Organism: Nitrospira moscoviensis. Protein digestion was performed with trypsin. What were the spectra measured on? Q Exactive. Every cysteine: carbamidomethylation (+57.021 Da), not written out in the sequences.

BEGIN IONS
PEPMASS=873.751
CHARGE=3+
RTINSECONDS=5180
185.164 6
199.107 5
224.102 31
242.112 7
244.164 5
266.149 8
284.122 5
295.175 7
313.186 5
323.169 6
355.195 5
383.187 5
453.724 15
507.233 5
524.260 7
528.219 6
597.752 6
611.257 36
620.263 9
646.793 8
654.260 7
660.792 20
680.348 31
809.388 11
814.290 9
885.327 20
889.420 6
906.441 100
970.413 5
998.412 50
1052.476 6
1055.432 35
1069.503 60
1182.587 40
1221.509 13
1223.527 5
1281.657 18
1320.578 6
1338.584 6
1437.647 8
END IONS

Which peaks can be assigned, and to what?
524.260 [y3]; 680.348 [y5]; 809.388 [y6]; 906.441 [y7]; 453.724 [y7^2]; 1069.503 [y8]; 1182.587 [y9]; 1281.657 [y10]; 654.260 [b6]; 814.290 [b7]; 885.327 [b8]; 998.412 [b9]; 1055.432 [b10]; 528.219 [b10^2]; 620.263 [b12^2]; 1338.584 [b13]; 1437.647 [b14]; 507.233 [y3-17]; 889.420 [y7-17]; 1052.476 [y8-17]; 1221.509 [b12-18]; 611.257 [b12-18^2]; 1320.578 [b13-18]; 660.792 [b13-18^2]; 970.413 [a9]; 224.102 [internal GPS-18]; 242.112 [internal GPS]; 284.122 [internal PEG]; 355.195 [internal LGPS]; 383.187 [internal PEGV]

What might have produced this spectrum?
AGCLDHCALGPSVVIYPEGVWYR
ID confidence: confident

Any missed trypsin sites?
No, none.

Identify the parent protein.
Ferredoxin, 2Fe-2S (NITMOv2_1137, A0A0K2G9D9), residues 54 to 76.